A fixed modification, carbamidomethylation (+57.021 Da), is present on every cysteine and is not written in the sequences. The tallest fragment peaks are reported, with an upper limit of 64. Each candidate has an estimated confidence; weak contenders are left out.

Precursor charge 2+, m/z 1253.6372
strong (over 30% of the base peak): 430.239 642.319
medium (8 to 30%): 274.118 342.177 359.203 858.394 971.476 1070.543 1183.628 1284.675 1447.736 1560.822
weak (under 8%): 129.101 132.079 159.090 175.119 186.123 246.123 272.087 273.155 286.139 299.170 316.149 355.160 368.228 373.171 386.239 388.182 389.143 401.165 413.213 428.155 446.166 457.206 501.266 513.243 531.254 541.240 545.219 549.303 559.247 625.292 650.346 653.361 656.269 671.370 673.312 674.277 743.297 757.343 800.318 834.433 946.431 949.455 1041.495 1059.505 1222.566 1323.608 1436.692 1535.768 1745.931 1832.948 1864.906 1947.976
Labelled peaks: 159.090: imm. W, 175.119: y1+, 186.123: int(GK), 246.123: a2+, 273.155: int(SGK), 274.118: b2+, 286.139: int(DGL), 316.149: int(LDS), 342.177: y3-NH3+, 359.203: y3+, 373.171: int(GLDS), 386.239: int(SGKL), 388.182: int(DSGK), 389.143: b3+, 401.165: int(DGLD), 413.213: y4-NH3+, 428.155: b4-H2O+, 430.239: y4+, 446.166: b4+, 531.254: a5+, 541.240: b5-H2O+, 559.247: b5+, 625.292: y6-NH3+, 642.319: y6+, 656.269: b6-H2O+, 674.277: b6+, 743.297: b7-H2O+, 757.343: y7+, 800.318: b8-H2O+, 858.394: y8+, 946.431: b9+, 971.476: y9+, 1041.495: b10-H2O+, 1059.505: b10+, 1070.543: y10+, 1183.628: y11+, 1222.566: b11+, 1284.675: y12+, 1323.608: b12+, 1436.692: b13+, 1447.736: y13+, 1535.768: b14+, 1560.822: y14+, 1745.931: y16+, 1832.948: y17+, 1864.906: b17+, 1947.976: y18+
Matches:
#1 SWDGLDSGKLYTLVLTDPDAPSR 99%
Elemental formula: C111H172N28O38
Theoretical neutral mass: 2505.2387 Da
Precursor mass error: +8.4 ppm
Explained intensity: 92%
Cleavages seen: 18 of 22
Measured neutral mass: 2505.260 Da
Order not fixed by the main ion series: S1-W2, G8-K9, P18-D19, P21-S22

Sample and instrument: Sample organism: Homo sapiens. Fragmentation was carried out by HCD.